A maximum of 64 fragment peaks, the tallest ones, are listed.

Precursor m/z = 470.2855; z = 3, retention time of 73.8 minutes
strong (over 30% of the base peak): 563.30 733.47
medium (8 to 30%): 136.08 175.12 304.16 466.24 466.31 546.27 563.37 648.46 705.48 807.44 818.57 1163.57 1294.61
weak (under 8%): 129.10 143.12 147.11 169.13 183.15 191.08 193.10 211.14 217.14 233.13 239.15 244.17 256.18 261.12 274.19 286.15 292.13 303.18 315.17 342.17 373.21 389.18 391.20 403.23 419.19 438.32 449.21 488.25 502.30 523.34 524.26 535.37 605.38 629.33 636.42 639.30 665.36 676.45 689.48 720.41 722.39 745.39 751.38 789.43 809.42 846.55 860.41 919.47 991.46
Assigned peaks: y1 at 175.12, y2 at 303.18, y3 at 466.24, y4 at 563.30, b2 at 256.18, b4 at 466.31, b5 at 563.37, b6 at 676.45, b7 at 733.47, b8 at 846.55, y2-NH3 at 286.15, y3-NH3 at 449.21, y4-NH3 at 546.27, b2-NH3 at 239.15, a4 at 438.32, a5 at 535.37, a6 at 648.46, a7 at 705.48, a8 at 818.57, PL-CO internal at 183.15, PL internal at 211.14, PY-CO internal at 233.13, PY internal at 261.12, YQ internal at 292.13, PYQ internal at 389.18, immonium Y at 136.08
Candidate sequences: {"VRPLPIGIPYQR": "99%"}
Mods: none
Chemical formula: C66H109N19O15
Theoretical neutral mass: 1407.8351 Da
Precursor error: -0.3 ppm
Explained intensity: 69%
Bond coverage: 9 of 11
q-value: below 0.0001
Measured neutral mass: 1407.835 Da
Another precursor seems to contribute: KDFPLSGYVEVR [z=3] - y2 at 274.19, b3 at 391.20, y3 at 403.23, b4 at 488.25, y4 at 502.30, y5 at 665.36, y6 at 722.39, b7 at 745.39, y7 at 809.42

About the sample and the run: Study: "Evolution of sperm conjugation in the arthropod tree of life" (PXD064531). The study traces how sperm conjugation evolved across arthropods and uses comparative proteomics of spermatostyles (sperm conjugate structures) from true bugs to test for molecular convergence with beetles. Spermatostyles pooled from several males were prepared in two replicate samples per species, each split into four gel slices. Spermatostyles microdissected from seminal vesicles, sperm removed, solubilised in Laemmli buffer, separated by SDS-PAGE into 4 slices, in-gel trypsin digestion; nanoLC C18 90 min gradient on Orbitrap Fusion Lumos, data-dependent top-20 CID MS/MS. Sample details: organism: Cuerna striata; material: spermatostyles (pooled from several males); extract: SDS-PAGE gel slice, in-gel tryptic digest; fraction: gel slice 2. Cleaved with trypsin. The measurements were made on Orbitrap Fusion Lumos.